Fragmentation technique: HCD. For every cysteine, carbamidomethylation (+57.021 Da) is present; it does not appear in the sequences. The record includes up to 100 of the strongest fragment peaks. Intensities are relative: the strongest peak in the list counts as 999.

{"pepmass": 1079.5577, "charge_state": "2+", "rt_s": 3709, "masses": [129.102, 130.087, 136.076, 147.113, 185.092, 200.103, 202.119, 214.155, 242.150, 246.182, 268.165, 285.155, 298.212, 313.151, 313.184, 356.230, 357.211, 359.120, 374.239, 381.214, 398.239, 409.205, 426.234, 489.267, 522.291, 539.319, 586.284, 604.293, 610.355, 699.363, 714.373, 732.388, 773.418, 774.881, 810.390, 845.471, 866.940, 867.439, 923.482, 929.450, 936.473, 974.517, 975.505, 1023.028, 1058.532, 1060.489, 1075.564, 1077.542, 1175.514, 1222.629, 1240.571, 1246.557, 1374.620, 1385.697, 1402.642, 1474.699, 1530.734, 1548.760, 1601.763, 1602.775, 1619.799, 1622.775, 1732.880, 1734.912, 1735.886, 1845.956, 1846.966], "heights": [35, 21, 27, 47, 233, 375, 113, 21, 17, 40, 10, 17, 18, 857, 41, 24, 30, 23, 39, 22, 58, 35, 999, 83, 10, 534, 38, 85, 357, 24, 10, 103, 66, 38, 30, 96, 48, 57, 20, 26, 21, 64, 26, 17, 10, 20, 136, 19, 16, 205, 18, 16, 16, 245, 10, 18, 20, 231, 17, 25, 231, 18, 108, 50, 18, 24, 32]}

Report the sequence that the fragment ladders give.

Precursor record: m/z 1079.5577 | charge 2+ | neutral mass 2157.101 Da.

Reading from the C-terminal end, the y series starts at water plus a proton (19.018):
y1 147.113: +128.095 = K
y2 246.182: +99.069 = V
y3 374.239: +128.057 = Q
y4 489.267: +115.028 = D
y5 604.293: +115.026 = D
y6 732.388: +128.095 = K
y7 845.471: +113.083 = L/I
y8 974.517: +129.046 = E
y9 1075.564: +101.047 = T
y10 1222.629: +147.065 = F
y11 1385.697: +163.068 = Y
y12 1548.760: +163.063 = Y
y13 1619.799: +71.039 = A
y14 1732.880: +113.081 = L/I
y15 1845.956: +113.076 = L/I
Gap from the last y ion to MH+: 312.15 = a gap, left open

b series, read from the N-terminus, beginning at a proton (1.007):
b2 185.092: +184.085 = a gap that fits P + S (order open)
b3 313.151: +128.059 = Q
b4 426.234: +113.083 = L/I
b5 539.319: +113.085 = L/I
b6 610.355: +71.036 = A
b7 773.418: +163.063 = Y
b8 936.473: +163.055 = Y

The steps fix <gap 184.085>QLLAYYFTELKDDQVK, where a mass stands for residues that they leave open. L is written for L/I.

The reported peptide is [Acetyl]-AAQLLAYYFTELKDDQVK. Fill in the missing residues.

[Acetyl]-AA weighs 184.085, for the gap of 184.085.
Total: 2157.099 Da calculated, 2157.101 Da from the precursor.

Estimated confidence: near certain
Peak identities: 147.113 -> y1 +K | 246.182 -> y2 +V | 374.239 -> y3 +Q | 489.267 -> y4 +D | 604.293 -> y5 +D | 732.388 -> y6 +K | 845.471 -> y7 +L | 974.517 -> y8 +E | 1075.564 -> y9 +T | 1222.629 -> y10 +F | 1385.697 -> y11 +Y | 1548.760 -> y12 +Y | 774.881 -> y12^2 | 1619.799 -> y13 +A | 810.390 -> y13^2 | 1732.880 -> y14 +L | 866.940 -> y14^2 | 1845.956 -> y15 +L | 923.482 -> y15^2 | 1023.028 -> y17^2 +AQ | 185.092 -> b2 +[Acetyl]-AA | 313.151 -> b3 +Q | 426.234 -> b4 +L | 539.319 -> b5 +L | 610.355 -> b6 +A | 773.418 -> b7 +Y | 936.473 -> b8 +Y | 129.102 -> y1-18 | 130.087 -> y1-17 | 356.230 -> y3-18 | 357.211 -> y3-17 | 586.284 -> y5-18 | 714.373 -> y6-18 | 1058.532 -> y9-17 | 1530.734 -> y12-18 | 1602.775 -> y13-17 | 409.205 -> b4-17 | 522.291 -> b5-17 | 285.155 -> a3 | 398.239 -> a4 | 200.103 -> int(AQ) | 214.155 -> int(QL-28) | 242.150 -> int(QL) | 298.212 -> int(LLA) | 313.184 -> int(AQL) | 359.120 -> int(DDQ) | 136.076 -> immonium Y | 867.439 -> y14^2+i | 1846.966 -> y15+i